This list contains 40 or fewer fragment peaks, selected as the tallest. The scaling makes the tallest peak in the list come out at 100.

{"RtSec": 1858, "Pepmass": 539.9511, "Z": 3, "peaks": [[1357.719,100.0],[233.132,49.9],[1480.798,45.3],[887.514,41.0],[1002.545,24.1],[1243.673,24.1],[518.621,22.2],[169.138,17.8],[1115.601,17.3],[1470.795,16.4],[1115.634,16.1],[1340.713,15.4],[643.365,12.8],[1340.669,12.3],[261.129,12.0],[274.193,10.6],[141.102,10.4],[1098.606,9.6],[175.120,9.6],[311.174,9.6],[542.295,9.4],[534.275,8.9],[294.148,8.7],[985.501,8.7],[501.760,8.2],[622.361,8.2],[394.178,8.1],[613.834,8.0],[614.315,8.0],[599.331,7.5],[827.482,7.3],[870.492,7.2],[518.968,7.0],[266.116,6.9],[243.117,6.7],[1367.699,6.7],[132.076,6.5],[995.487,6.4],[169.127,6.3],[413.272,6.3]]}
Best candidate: M(+15.99)LNQLDNLTERVR - 99%
Modified residues: oxidation on M1
Elemental formula: C66H116N22O23S
Calculated mass: 1616.8304 Da
Precursor mass error: +0.6 ppm
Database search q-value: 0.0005
Source protein: Regulator of sigma D (rsd, P0AFX5)
Position in protein: 1-13
Taxon: Escherichia coli
Fragment assignments:
175.120	y1
233.132	a2
243.117	b2-H2O
261.129	b2
274.193	y2
311.174	b3-CH4SO
413.272	y3-NH3
518.621	p-CH4SO^3+
534.275	p-NH3^3+
542.295	y4-NH3
613.834	y10-NH3^2+
643.365	y5-NH3
870.492	y7-NH3
887.514	y7
985.501	y8-NH3
1002.545	y8
1098.606	y9-NH3
1115.601	y9
1243.673	y10
1340.713	y11-NH3
1357.719	y11
1470.795	y12

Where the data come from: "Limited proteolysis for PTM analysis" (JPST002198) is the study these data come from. Digestion protease: trypsin. Acquired on TripleTOF 5600.